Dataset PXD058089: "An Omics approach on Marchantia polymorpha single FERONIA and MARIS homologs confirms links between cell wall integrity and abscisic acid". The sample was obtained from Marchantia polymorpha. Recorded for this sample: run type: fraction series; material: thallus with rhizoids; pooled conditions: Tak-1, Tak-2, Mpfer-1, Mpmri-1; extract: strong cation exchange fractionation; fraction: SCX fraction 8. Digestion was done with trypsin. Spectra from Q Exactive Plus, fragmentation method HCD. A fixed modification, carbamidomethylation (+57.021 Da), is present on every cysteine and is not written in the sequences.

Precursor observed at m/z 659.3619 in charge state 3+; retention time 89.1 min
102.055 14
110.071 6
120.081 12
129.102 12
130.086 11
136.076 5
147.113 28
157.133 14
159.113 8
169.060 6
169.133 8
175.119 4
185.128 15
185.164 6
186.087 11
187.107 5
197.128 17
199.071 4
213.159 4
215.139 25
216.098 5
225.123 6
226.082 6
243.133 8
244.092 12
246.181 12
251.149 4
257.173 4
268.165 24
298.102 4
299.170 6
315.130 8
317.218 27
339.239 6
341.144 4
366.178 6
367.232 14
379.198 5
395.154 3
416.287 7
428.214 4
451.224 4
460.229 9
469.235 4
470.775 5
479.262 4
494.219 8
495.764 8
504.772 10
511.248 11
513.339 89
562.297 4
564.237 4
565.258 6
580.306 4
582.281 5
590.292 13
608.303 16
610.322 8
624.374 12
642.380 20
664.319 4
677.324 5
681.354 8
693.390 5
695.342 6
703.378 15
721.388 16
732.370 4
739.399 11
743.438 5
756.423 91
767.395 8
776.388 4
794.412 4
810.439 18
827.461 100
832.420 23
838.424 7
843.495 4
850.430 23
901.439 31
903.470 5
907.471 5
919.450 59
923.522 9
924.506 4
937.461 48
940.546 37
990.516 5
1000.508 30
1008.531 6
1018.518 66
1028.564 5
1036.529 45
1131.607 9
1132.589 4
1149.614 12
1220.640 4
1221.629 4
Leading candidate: ELLDHLESVLANEPVAVK
Probability correct: 99%
Mods: none; Monoisotopic mass: 1975.0626 Da; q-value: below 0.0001; Neutral mass: 1975.064 Da
What each peak is:
- a1+, 102.055
- immonium H, 110.071
- y1-H2O+, 129.102
- y1-NH3+, 130.086
- y1+, 147.113
- int LA-CO, 157.133
- y3++, 159.113
- int PV-CO, 169.133
- int LA, 185.128
- int VL-CO, 185.164
- int AN, 186.087
- int SV, 187.107
- int PV, 197.128
- int VL, 213.159
- a2+, 215.139
- int NE-CO, 216.098
- b2-H2O+, 225.123
- int NE-H2O, 226.082
- b2+, 243.133
- int NE, 244.092
- y2+, 246.181
- int HL, 251.149
- y5++, 257.173
- int PVA, 268.165
- int LAN, 299.170
- int ANE, 315.130
- y3+, 317.218
- int NEP, 341.144
- int LDH, 366.178
- int PVAV, 367.232
- y4+, 416.287
- int LANE, 428.214
- b8-H2O++, 460.229
- b8++, 469.235
- y9++, 470.775
- int LLDH, 479.262
- y5+, 513.339
- a5+, 580.306
- b5-H2O+, 590.292
- b5+, 608.303
- y6-H2O+, 624.374
- y6+, 642.380
- a6+, 693.390
- b6-H2O+, 703.378
- b6+, 721.388
- b13++, 732.370
- y7-NH3+, 739.399
- y7+, 756.423
- y8-NH3+, 810.439
- y8+, 827.461
- b7-H2O+, 832.420
- b7+, 850.430
- b8-H2O+, 919.450
- y9-NH3+, 923.522
- b8+, 937.461
- y9+, 940.546
- a9+, 1008.531
- b9-H2O+, 1018.518
- b9+, 1036.529
- b10-H2O+, 1131.607
- b10+, 1149.614
- b11+, 1220.640